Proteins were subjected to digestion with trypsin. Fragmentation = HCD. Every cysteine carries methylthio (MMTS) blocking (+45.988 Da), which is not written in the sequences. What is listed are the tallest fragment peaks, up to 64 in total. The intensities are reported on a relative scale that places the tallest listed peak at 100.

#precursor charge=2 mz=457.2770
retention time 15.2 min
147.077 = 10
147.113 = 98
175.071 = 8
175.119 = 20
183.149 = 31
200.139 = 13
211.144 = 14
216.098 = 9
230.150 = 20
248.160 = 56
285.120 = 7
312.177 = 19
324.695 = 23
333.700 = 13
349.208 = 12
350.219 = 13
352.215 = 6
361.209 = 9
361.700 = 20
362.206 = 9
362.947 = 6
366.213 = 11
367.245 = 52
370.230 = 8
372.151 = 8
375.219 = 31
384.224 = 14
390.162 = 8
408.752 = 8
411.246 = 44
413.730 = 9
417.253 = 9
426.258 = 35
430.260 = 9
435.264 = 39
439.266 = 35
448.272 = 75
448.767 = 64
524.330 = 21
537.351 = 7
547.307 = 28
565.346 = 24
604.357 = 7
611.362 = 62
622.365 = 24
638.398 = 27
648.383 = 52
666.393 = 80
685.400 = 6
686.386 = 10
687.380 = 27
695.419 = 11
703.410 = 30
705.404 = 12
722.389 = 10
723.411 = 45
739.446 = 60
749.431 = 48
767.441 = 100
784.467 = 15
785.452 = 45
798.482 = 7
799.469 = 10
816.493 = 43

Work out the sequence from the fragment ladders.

The precursor appears at m/z 457.2770 with charge 2+; its neutral mass is 912.539 Da.

Reading from the C-terminal end, the y series starts at water plus a proton (19.018):
y1 147.113: +128.095 = K
y2 248.160: +101.047 = T
y3 349.208: +101.048 = T
y5 547.307: +198.099 = possibly P + T
y6 703.410: +156.103 = R
y7 816.493: +113.083 = L/I
From the end of the y ladder to the whole peptide (MH+): 97.05 = P

Series: b; read from: N-terminus; start: a proton (1.007):
b2 211.144: +210.137 = possibly L/I + P
b3 367.245: +156.101 = R
b5 565.346: +198.101 = possibly P + T
b6 666.393: +101.047 = T
b7 767.441: +101.048 = T
MH+ minus water minus the last b ion: 128.10 = K

The steps fix PLR<198.101>TTK, where a mass stands for residues that they leave open. L is written for L/I.

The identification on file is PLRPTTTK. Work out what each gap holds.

198.101 = PT (calculated 198.100)
Whole peptide: calculated 912.539 Da, measured 912.539.

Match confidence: confident, 98%
Annotation:
  147.11 y1+
  183.15 a2+
  211.14 b2+
  230.15 y2-H2O+
  248.16 y2+
  324.70 b6-H2O++
  333.70 b6++
  349.21 y3+
  350.22 b3-NH3+
  367.25 b3+
  375.22 b7-H2O++
  384.22 b7++
  408.75 y7++
  448.27 precursor-H2O++
  448.77 precursor-NH3++
  537.35 a5+
  547.31 y5+
  565.35 b5+
  638.40 a6+
  648.38 b6-H2O+
  666.39 b6+
  685.40 y6-H2O+
  686.39 y6-NH3+
  703.41 y6+
  739.45 a7+
  749.43 b7-H2O+
  767.44 b7+
  798.48 y7-H2O+
  799.47 y7-NH3+
  816.49 y7+